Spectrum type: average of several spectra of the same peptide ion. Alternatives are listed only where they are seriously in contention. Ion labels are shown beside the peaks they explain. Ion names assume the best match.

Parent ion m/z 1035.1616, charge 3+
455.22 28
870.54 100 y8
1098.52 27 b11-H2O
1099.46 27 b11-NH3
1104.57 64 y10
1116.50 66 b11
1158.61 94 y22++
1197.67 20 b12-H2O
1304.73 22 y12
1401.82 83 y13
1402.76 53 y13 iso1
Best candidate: AEGQTNADDTLVVEASTPSLYAPQQSADPK
Confidence: 0.60
Next best: something else (0.40)

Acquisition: Species sampled: Escherichia coli. Fragmentation was carried out by HCD. Expect fragment mass errors of up to 0.5 m/z.